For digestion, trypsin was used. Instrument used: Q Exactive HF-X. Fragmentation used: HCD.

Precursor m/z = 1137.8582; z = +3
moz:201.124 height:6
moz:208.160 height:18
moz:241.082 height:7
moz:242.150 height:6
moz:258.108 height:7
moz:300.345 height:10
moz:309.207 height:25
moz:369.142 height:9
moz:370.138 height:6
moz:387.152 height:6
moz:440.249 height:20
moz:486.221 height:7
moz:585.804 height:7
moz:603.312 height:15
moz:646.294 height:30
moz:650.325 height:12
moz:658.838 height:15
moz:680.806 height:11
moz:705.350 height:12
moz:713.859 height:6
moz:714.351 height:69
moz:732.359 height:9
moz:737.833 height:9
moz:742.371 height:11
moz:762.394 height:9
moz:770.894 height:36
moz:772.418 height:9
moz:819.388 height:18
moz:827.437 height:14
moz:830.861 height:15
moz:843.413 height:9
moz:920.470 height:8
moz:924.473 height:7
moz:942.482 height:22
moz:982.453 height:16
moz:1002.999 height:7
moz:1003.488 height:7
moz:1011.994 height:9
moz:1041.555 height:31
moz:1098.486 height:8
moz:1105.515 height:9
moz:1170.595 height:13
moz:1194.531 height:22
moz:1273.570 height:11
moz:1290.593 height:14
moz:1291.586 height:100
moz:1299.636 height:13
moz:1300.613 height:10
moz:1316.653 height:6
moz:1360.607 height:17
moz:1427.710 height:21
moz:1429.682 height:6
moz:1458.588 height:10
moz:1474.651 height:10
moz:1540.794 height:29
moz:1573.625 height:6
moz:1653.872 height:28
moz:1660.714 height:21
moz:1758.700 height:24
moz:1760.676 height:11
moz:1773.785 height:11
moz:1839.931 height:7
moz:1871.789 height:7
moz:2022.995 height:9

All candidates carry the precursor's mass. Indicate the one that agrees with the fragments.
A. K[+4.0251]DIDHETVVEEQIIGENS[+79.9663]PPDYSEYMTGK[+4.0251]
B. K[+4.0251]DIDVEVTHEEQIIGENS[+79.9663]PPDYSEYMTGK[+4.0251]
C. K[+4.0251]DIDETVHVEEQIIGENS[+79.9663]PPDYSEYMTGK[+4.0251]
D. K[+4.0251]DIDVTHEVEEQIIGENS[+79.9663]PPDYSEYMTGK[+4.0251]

K[+4.0251]DIDHETVVEEQIIGENS[+79.9663]PPDYSEYMTGK[+4.0251], candidate A.

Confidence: 99%
Assigned peaks: y(2) (208.16); y(3) (309.21); y(4) (440.25); y(5) (603.31); y(6) (732.36); y(7) (819.39); y(8) (982.45); y(10) (1194.53); y(11) (1291.59); y(11)^2+ (646.29); y(12) (1458.59); y(15) (1758.70); y(16) (1871.79); b(6) (742.37); b(7) (843.41); b(8) (942.48); b(9) (1041.56); b(10) (1170.60); b(10)^2+ (585.80); b(11) (1299.64); b(11)^2+ (650.33); b(12) (1427.71); b(12)^2+ (714.35); b(13) (1540.79); b(13)^2+ (770.89); b(14) (1653.87); b(14)^2+ (827.44); b(16) (1839.93); b(16)^2+ (920.47); y(11)-H2O (1273.57); y(12)-H3PO4 (1360.61); y(12)-H3PO4^2+ (680.81); y(13)-H3PO4 (1474.65); y(13)-H3PO4^2+ (737.83); y(15)-H3PO4 (1660.71); y(15)-H3PO4^2+ (830.86); y(16)-H3PO4 (1773.79); b(8)-H2O (924.47); b(12)-H2O^2+ (705.35); b(18)-H3PO4 (2023.00); b(18)-H3PO4^2+ (1011.99); internal TV (201.12); internal QI (242.15); internal EQ (258.11); internal EEQ-H2O (369.14); internal EEQ (387.15); internal VEEQ (486.22)